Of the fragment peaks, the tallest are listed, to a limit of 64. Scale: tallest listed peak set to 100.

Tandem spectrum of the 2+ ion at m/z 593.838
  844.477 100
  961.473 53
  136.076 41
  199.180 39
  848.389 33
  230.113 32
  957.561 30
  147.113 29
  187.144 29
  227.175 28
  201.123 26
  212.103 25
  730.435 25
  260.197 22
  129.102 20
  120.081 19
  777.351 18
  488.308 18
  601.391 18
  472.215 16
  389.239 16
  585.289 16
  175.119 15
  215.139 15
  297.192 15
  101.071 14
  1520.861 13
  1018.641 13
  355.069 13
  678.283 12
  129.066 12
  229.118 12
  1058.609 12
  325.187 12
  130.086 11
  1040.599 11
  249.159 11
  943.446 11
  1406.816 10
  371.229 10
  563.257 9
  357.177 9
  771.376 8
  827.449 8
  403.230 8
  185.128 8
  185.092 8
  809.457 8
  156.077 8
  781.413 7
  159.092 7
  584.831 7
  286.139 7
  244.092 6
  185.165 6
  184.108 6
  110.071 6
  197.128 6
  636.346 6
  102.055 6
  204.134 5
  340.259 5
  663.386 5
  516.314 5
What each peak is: [(147.11, "y1 +K"), (260.20, "y2 +L"), (389.24, "y3 +E"), (488.31, "y4 +V"), (601.39, "y5 +L"), (730.44, "y6 +E"), (844.48, "y7 +N"), (957.56, "y8 +L"), (1058.61, "y9 +T"), (129.07, "b2 +GA"), (230.11, "b3 +T"), (129.10, "y1-18"), (130.09, "y1-17"), (371.23, "y3-18"), (827.45, "y7-17"), (1040.60, "y9-18"), (212.10, "b3-18"), (325.19, "b4-18"), (781.41, "b8-17"), (101.07, "a2"), (584.83, "precursor-18(2+)"), (187.14, "internal-TL-28"), (197.13, "internal-TL-18"), (201.12, "internal-VE-28"), (215.14, "internal-TL"), (229.12, "internal-VE"), (244.09, "internal-NE"), (357.18, "internal-LNE"), (102.06, "imm(E)")]
Potential peptides:
1. GATLNELVELK (very strong, 99%)
PTMs: none; Calculated mass: 1185.6605 Da; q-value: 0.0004

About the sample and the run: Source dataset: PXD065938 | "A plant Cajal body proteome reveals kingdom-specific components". The sample comes from Nicotiana benthamiana. Formaldehyde-fixed leaves; FANS then FAPS of CoilinA-GFP particles, ultracentrifugation; or TurboID biotin labelling with streptavidin enrichment. SDS-PAGE in-gel digestion, C18 StageTips; nanoLC-MS/MS on Exploris 480 (top20 HCD) or Q Exactive HF (top7). Sample conditions: material: leaf nuclear fractions and isolated Cajal bodies; extract: fluorescence-activated sorted nuclei and particles, crosslink reversed; method: label-free, Orbitrap Exploris 480, top20 HCD; pooled peak list. Digestion enzyme: trypsin. The peak lists were processed by MaxQuant, which moves fragments of known charge to their 1+ m/z.